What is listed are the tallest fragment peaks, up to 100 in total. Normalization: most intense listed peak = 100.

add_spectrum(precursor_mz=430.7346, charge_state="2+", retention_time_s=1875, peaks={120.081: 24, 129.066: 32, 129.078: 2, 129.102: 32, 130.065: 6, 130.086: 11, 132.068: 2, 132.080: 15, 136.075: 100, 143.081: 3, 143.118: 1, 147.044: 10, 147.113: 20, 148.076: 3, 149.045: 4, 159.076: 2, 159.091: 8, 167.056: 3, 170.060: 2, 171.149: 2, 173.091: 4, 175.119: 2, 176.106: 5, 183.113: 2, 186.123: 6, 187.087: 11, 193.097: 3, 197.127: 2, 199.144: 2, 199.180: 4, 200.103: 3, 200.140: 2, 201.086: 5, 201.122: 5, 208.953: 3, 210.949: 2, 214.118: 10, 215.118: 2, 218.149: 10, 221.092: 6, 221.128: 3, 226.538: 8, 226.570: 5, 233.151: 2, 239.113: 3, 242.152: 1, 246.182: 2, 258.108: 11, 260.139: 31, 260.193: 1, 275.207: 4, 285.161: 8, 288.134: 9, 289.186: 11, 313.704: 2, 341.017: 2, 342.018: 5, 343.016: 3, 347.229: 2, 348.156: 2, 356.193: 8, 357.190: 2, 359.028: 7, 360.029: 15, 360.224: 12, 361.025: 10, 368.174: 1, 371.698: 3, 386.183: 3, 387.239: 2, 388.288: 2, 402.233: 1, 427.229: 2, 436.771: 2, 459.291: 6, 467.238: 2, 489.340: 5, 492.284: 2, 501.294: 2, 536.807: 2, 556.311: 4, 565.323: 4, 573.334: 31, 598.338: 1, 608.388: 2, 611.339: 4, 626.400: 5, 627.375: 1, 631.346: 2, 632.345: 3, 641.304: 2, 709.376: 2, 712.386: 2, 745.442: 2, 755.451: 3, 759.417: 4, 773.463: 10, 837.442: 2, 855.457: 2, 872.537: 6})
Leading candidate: TWNVAAAK, 0.99
Molecular formula: C39H61N11O11
Calculated mass: 859.4552 Da
Mass error: -0.6 ppm
Share of listed intensity explained: 33%
Bonds covered: 7 of 7
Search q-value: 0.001
Protein match: Large ribosomal subunit protein uL18 (rplR, A0ABX5QRI0)
Organism: Fervidobacterium changbaicum
Precursor neutral mass: 859.455 Da
Ions assigned:
mz,ion
129.102,y1-H2O
130.086,y1-NH3
147.113,y1
159.091,Imm-W
200.140,y2-H2O
201.122,y2-NH3
214.118,internal AAA
218.149,y2
260.139,a2
288.134,b2
289.186,y3
356.193,internal NVAA
360.224,y4
371.698,y7-NH3²⁺
459.291,y5
556.311,y6-NH3
573.334,y6
759.417,y7
Looks chimeric with: YGAEVFHTLKK (3+, m/z 431.57): b2 221.092, y2 275.207, y3 388.288, y4 489.340, y5 626.400, y6 773.463, y7 872.537

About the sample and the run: The sample originates from Fervidobacterium changbaicum. The sample: strain: CBS-1; genome: CP026721. Digest: trypsin. Spectra were acquired on Orbitrap Exploris 480.